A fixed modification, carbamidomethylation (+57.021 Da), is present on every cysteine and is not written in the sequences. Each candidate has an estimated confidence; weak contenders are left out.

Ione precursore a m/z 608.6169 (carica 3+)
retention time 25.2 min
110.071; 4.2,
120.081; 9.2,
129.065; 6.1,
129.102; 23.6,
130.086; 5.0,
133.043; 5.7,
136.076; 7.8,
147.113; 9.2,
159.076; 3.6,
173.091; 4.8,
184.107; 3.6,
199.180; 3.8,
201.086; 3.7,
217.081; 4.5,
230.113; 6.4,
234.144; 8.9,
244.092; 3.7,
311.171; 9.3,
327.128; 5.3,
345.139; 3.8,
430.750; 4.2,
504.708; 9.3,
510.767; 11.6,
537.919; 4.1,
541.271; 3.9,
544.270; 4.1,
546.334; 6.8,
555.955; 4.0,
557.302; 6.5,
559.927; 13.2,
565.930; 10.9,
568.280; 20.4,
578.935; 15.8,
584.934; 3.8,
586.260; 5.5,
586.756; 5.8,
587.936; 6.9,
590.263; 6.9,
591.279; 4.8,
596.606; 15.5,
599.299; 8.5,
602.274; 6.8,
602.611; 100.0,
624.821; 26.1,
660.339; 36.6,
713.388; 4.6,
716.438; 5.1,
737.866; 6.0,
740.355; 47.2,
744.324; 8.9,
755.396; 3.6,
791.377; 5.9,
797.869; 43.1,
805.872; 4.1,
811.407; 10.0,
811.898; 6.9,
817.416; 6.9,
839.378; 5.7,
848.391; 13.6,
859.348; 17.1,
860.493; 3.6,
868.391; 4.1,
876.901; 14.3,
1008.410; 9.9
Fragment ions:
- precursor-H2O^3, 602.611
- y14^2, 740.355
- y15^2, 797.869
- y13^2, 660.339
- y12^2, 624.821
- y1-H2O, 129.102
- y11^2, 568.280
- y17^2, 876.901
- y16^2, 848.391
- y10^2, 510.767
- y16^3, 565.930
- y1, 147.113
- y2, 234.144
- y5, 546.334
- b3, 230.113
- b2, 129.065
- Imm-C(cam), 133.043
- b4-H2O, 327.128
- y7, 716.438
- y1-NH3, 130.086
- int TD, 217.081
- y9^2, 430.750
- y17-NH3^2, 868.391
- y17^3, 584.934
- b4, 345.139
- int GT, 159.076
- y9, 860.493
Candidate sequences:
* AGTDCALDCGSGIGRVSK - 99%
Mods: only the fixed ones | Monoisotopic mass: 1822.8302 Da | Bonds covered: 13 of 17 | Observed mass: 1822.829 Da | Order not shown by the fragments: G10-S11, G12-I13, G14-V16

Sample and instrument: Recorded for this sample: run type: standard. Fragmentation was done with HCD. No biological sample was used; the peptides were synthesised.